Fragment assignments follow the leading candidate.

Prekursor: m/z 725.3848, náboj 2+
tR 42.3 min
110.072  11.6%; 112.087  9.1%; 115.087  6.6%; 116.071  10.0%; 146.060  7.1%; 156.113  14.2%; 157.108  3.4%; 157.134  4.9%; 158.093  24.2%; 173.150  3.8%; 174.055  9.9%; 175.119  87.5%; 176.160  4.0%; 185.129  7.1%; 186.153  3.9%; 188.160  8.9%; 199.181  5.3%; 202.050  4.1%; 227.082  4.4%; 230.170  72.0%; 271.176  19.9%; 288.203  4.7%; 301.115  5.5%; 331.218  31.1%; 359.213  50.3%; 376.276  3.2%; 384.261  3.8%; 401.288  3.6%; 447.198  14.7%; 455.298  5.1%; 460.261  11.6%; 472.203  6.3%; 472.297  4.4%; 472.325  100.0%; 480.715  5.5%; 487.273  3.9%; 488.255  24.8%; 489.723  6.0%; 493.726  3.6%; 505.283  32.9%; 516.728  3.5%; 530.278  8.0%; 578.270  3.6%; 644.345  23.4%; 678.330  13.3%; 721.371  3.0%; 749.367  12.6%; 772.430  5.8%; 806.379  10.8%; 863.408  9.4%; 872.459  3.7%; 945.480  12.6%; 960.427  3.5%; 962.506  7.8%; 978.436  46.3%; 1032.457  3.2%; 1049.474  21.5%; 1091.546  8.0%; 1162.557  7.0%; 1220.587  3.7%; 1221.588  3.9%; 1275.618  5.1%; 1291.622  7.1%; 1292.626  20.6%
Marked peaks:
y1 +R: 175.119
y2 +L: 288.203
y3 +L: 401.288
y4 +A: 472.325
y7 +AND: 772.430
y8 +W[Trp->Kynurenin]: 962.506
y9 +E: 1091.546
b1 +[TMT6plex]-E: 359.213
b2 +E: 488.255
b3 +W[Trp->Kynurenin]: 678.330
b4 +A: 749.367
b5 +N: 863.408
b6 +D: 978.436
b7 +A: 1049.474
b8 +L: 1162.557
y1-H2O: 157.108
y1-NH3: 158.093
y2-NH3: 271.176
y3-NH3: 384.261
y4-NH3: 455.298
y8-NH3: 945.480
b6-H2O: 960.427
a1: 331.218
a2: 460.261
a4: 721.371
internal AL-CO: 157.134
internal AL: 185.129
internal AND: 301.115
R-NH3 immonium: 112.087
intact tag: 230.170
Potential peptides: {"[TMT6plex]-EEW[Trp->Kynurenin]ANDALLR": 0.90}
Taxon: Mus musculus
Neutral mass: 1448.755 Da

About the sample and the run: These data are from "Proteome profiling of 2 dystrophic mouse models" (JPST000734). The sample material stems from Mus musculus. The sample: strain: C57BL/6 background; material: tibialis anterior muscle; health: mixed: healthy and Duchenne muscular dystrophy models; time: 80 weeks of age; multiplexed genotypes: wild type, mdx, mdx52 (3 mice each); fraction: IEF fraction 21. The peptides come from proteins digested with trypsin. Fragmentation by HCD; spectra measured on Q Exactive.